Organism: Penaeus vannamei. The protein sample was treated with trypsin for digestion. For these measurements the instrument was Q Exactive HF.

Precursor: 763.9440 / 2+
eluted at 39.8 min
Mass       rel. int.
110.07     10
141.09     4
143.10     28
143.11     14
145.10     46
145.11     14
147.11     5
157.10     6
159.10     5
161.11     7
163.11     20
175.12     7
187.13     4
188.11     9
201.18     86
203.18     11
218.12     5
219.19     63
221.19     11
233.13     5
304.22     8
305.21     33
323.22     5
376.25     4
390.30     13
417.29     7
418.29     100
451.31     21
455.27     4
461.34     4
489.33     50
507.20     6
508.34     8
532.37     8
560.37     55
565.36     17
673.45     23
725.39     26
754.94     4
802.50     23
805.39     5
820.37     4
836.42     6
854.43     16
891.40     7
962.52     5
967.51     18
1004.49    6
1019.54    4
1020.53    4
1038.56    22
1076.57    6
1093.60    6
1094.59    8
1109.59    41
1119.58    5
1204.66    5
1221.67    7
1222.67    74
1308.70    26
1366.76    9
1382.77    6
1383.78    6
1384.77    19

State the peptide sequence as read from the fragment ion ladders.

Precursor m/z 763.9440, charge 2+, neutral mass 1525.873 Da.

The y series goes from the C-terminus, and its starting value is water plus a proton (19.018):
y1 451.31: +432.29 = K(+304.21)
y2 508.34: +57.03 = G
y3 565.36: +57.02 = G
y4 725.39: +160.03 = C(+57.02)
y5 854.43: +129.04 = E
y6 967.51: +113.08 = L/I
y7 1038.56: +71.05 = A
y8 1109.59: +71.03 = A
Remainder from the last y ion to MH+: 417.29 = L/I with the terminal +304.21

b ions, from the N-terminus, starting at a proton (1.007):
b1 418.29: +417.28 = L/I with the terminal +304.21
b2 489.33: +71.04 = A
b3 560.37: +71.04 = A
b4 673.45: +113.08 = L/I
b5 802.50: +129.05 = E
b6 962.52: +160.02 = C(+57.02)
b7 1019.54: +57.02 = G
b8 1076.57: +57.03 = G
The last b ion falls 432.30 short of MH+ minus water, which corresponds to K(+304.21)

Result: (itraq8)-LAALEC(cam)GGK(itraq8), 1525.875 Da (calculated). The masses do not tell L from I, so that choice is not read from the ladders.

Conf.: 99%
Interpreted peaks: 305.21 intact tag; 390.30 a1+; 418.29 b1+; 451.31 y1+; 461.34 a2+; 489.33 b2+; 508.34 y2+; 532.37 a3+; 560.37 b3+; 565.36 y3+; 673.45 b4+; 725.39 y4+; 754.94 parent-H2O++; 802.50 b5+; 836.42 y5-H2O+; 854.43 y5+; 962.52 b6+; 967.51 y6+; 1019.54 b7+; 1020.53 y7-H2O+; 1038.56 y7+; 1076.57 b8+; 1109.59 y8+